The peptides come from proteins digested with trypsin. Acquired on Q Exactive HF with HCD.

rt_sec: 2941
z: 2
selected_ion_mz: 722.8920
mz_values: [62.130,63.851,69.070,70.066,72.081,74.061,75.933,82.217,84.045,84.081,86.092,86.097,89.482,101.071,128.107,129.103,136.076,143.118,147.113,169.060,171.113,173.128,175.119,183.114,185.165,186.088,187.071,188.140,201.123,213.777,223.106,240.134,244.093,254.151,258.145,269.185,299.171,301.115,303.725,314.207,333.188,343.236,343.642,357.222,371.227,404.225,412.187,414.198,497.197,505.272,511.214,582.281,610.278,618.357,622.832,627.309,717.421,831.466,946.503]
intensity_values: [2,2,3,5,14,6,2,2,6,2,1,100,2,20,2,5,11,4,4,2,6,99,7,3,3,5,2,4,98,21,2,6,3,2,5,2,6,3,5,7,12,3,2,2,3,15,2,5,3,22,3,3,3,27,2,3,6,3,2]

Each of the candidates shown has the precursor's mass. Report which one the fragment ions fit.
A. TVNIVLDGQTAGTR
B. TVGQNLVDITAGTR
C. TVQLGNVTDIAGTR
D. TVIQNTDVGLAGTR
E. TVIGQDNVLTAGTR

E (TVIGQDNVLTAGTR). In terms of matched b and y ions, the counts are 6 for A, 8 for B, 6 for C, 6 for D and 12 for E.

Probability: 0.99
Identified fragments:
imm(V)	72.081
a1+	74.061
imm(Q-NH3)	84.045
imm(L/I)	86.097
imm(Q)	101.071
IG-CO internal	143.118
IG internal	171.113
a2+	173.128
y1+	175.119
b2-H2O+	183.114
GQ internal	186.088
b2+	201.123
QD internal	244.093
IGQ internal	299.171
GQD internal	301.115
b3+	314.207
y3+	333.188
a4+	343.236
b4+	371.227
y4+	404.225
IGQD internal	414.198
y5+	505.272
y6+	618.357
y12++	622.832
y7+	717.421
y8+	831.466
y9+	946.503